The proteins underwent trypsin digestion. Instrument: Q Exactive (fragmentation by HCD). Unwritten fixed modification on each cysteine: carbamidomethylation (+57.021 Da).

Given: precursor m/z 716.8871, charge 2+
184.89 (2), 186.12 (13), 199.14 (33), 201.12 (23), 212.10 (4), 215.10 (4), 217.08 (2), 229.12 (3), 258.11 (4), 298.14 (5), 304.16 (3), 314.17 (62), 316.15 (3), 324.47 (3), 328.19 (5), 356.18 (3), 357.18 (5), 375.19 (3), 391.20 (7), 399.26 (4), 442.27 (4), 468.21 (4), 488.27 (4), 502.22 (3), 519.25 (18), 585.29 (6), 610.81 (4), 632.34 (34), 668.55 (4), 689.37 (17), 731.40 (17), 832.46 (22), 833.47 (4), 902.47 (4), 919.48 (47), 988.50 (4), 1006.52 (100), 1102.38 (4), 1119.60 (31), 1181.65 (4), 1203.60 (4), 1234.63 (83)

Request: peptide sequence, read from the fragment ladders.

Precursor: m/z 716.8871; charge: 2+; neutral mass: 1431.760 Da.

y-ion series, C-terminus onward, starting at 19.018 (water plus a proton):
y2 304.16: +285.14 = a gap (could be E + R, or V + W, in either order)
y3 391.20: +87.04 = S
y4 519.25: +128.05 = Q
y5 632.34: +113.09 = L/I
y6 731.40: +99.06 = V
y7 832.46: +101.06 = T
y8 919.48: +87.02 = S
y9 1006.52: +87.04 = S
y10 1119.60: +113.08 = L/I
y11 1234.63: +115.03 = D
Taking the last y ion from MH+ leaves 198.14 = possibly V + V

Start at 1.007 (a proton) and follow the b series from the N-terminus:
b2 199.14: +198.13 = possibly V + V
b3 314.17: +115.03 = D

Combined: <gap 198.13>DLSSTVLQS<gap 285.14>. These steps give only the mass of each gap. Any L could be I.

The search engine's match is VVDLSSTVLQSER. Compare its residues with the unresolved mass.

198.13: VV, 198.137 by calculation
285.14: ER, 285.144 by calculation
The peptide's calculated mass is 1431.757 Da.

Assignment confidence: 0.99
Peaks accounted for:
304.16  y2
391.20  y3
519.25  y4
632.34  y5
731.40  y6
832.46  y7
919.48  y8
1006.52  y9
1119.60  y10
1234.63  y11
199.14  b2
314.17  b3
502.22  y4-NH3
988.50  y9-H2O
201.12  int(LS)
215.10  int(VD)
217.08  int(SE)
229.12  int(DL)
298.14  int(DLS-H2O)
316.15  int(DLS)
328.19  int(VDL)
375.19  int(SSTV)